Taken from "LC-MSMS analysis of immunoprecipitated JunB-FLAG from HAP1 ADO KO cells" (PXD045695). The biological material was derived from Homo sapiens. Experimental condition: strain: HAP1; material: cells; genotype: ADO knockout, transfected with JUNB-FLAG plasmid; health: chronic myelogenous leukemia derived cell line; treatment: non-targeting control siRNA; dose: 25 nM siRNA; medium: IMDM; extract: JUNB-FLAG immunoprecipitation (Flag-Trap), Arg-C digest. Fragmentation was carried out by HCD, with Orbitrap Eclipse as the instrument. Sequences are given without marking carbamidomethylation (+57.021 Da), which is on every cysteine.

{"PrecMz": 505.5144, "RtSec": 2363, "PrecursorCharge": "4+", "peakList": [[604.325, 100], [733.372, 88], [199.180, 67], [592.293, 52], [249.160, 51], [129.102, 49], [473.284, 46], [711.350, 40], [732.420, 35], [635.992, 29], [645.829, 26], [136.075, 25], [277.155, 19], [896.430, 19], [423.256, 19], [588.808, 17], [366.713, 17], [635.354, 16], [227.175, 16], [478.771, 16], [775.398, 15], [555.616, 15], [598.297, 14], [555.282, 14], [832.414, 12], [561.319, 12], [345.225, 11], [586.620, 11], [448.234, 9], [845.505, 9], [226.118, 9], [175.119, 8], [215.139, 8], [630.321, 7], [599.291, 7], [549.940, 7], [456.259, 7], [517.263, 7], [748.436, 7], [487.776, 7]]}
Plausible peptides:
  LLENKMNSDEIKMQLGR - 99%
PTMs: none
Calculated mass: 2018.0289 Da
Precursor error: -0.2 ppm
Explained intensity: 58%
Cleavages seen: 14 of 16
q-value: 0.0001
Protein match: Large subunit GTPase 1 homolog (LSG1, Q9H089)
Protein's organism: Homo sapiens
Precursor neutral mass: 2018.028 Da
Ions assigned: y5 at 604.325 | a2 at 199.180 | y4 at 473.284 | y12 2+ at 711.350 | y6 at 732.420 | y16 3+ at 635.992 | y11 2+ at 645.829 | y7 2+ at 423.256 | y10 2+ at 588.808 | y6 2+ at 366.713 | b2 at 227.175 | y8-H2O 2+ at 478.771 | y13 2+ at 775.398 | y14 3+ isotope at 555.616 | y15 3+ at 598.297 | y14 3+ at 555.282 | y14 2+ at 832.414 | y3 at 345.225 | y7 at 845.505 | y1 at 175.119 | y4-NH3 at 456.259 | y13 3+ at 517.263 | y8 2+ at 487.776